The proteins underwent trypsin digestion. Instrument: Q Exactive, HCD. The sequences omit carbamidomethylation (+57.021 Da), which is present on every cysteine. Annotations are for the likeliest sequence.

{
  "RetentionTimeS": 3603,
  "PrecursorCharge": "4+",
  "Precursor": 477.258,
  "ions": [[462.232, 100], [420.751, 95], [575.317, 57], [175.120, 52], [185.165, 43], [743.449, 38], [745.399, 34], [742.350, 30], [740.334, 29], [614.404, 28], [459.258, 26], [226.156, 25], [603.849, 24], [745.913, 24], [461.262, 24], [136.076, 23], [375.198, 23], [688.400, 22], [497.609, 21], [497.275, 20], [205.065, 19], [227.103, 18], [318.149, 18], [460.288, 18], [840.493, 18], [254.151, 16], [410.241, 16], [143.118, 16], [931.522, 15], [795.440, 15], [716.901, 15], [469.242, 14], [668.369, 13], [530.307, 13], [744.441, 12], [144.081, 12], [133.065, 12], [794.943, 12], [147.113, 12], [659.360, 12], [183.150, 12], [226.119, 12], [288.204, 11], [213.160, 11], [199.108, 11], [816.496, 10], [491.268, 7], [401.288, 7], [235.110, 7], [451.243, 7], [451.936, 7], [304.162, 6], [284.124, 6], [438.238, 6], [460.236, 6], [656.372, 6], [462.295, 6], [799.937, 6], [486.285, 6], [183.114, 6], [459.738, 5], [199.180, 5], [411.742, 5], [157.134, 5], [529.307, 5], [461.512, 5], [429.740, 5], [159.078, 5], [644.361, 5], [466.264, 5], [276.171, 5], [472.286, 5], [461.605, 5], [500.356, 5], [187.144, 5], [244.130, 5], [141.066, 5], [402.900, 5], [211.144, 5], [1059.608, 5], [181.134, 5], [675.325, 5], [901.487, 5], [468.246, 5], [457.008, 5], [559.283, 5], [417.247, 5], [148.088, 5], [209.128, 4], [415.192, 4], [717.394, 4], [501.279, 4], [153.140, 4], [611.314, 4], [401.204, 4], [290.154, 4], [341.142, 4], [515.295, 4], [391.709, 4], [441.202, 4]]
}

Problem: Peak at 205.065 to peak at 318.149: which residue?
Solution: Gap of 113.084 observed, consistent with residue mass 113.084 for leucine or isoleucine (L/I).

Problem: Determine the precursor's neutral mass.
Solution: The neutral mass is 1905.003 Da, from (m/z − 1.00728) × 4.

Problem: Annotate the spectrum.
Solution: 175.120 -> y1, 304.162 -> y2, 375.198 -> y3, 462.232 -> y4, 575.317 -> y5, 688.400 -> y6, 816.496 -> y7, 931.522 -> y8, 466.264 -> y8++, 1059.608 -> y9, 603.849 -> y10++, 402.900 -> y10+++, 668.369 -> y11++, 716.901 -> y12++, 745.399 -> y13++, 497.275 -> y13+++, 794.943 -> y14++, 205.065 -> b2, 318.149 -> b3, 659.360 -> y11-H2O++, 141.066 -> b2-CH4SO, 254.151 -> b3-CH4SO, 410.241 -> b5-CH4SO, 290.154 -> a3, 461.262 -> p-CH4SO++++, 284.124 -> int(GPE), 401.204 -> int(LSAE), 461.512 -> p-CH4SO++++ isotope, 497.609 -> y13+++ isotope, 795.440 -> y14++ isotope

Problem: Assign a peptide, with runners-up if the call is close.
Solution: M[Oxidation]GIVGPEFKDKLLSAER 99%

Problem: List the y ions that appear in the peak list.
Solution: y1, y2, y3, y4, y5, y6, y7, y8, y9, y10, y11, y12, y13 and y14.

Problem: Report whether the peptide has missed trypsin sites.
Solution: n = 2; after K9 and K11.

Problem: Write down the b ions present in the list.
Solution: b2 and b3.